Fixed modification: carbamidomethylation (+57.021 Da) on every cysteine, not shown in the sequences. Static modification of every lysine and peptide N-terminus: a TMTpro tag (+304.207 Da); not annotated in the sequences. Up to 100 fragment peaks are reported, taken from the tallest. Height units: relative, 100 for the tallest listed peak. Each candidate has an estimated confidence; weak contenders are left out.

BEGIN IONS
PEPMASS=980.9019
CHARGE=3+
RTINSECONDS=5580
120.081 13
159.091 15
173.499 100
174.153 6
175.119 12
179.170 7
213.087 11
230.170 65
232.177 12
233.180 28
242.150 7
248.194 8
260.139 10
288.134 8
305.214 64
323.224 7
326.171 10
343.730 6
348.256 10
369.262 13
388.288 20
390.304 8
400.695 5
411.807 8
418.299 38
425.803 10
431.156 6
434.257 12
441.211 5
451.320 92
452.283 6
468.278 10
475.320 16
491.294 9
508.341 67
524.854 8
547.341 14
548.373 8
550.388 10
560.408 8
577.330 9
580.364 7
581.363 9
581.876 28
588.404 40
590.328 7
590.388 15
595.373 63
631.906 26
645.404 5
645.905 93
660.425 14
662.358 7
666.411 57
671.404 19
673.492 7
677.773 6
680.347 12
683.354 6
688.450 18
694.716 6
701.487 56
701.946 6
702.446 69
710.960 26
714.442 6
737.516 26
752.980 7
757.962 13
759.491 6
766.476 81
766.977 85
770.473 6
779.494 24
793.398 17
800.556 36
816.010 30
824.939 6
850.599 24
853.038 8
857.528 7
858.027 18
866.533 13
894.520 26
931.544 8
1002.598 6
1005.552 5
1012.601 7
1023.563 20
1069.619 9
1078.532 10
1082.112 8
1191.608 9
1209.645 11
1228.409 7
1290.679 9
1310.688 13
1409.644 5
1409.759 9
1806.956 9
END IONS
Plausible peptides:
#1 KLPTNQLQVTWEDLASGK - confident, 99%
PTMs: only the fixed ones
Calculated mass: 2939.6902 Da
Mass error: -2.1 ppm
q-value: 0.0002
Protein: Thioredoxin reductase 2, mitochondrial (Txnrd2, Q9Z0J5)
Residues: 288-305
Observed mass: 2939.684 Da
Order not shown by the fragments: P3-T4
Identified fragments:
* 159.091 = imm W
* 242.150 = internal-QL
* 260.139 = internal-TW-CO
* 288.134 = internal-TW
* 305.214 = intact tag
* 369.262 = b1 2+
* 425.803 = b2 2+
* 431.156 = internal-WED
* 441.211 = internal-PTNQ
* 451.320 = y1
* 508.341 = y2
* 524.854 = b4 2+
* 581.876 = b5 2+
* 595.373 = y3
* 645.905 = b6 2+
* 666.411 = y4
* 702.446 = b7 2+
* 737.516 = b1
* 757.962 = b8-NH3 2+
* 766.476 = b8 2+
* 766.977 = b8 2+ 13C
* 779.494 = y5
* 816.010 = b9 2+
* 850.599 = b2
* 857.528 = b10-H2O 2+
* 858.027 = b10-NH3 2+
* 866.533 = b10 2+
* 894.520 = y6
* 1005.552 = y7-H2O
* 1023.563 = y7
* 1209.645 = y8
* 1310.688 = y9
* 1409.759 = y10

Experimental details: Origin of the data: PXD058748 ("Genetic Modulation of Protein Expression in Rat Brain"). Sample origin: Rattus norvegicus. Experimental condition: material: whole brain. The peptides result from digestion with trypsin. Mass spectrometer Orbitrap Fusion, fragmentation HCD.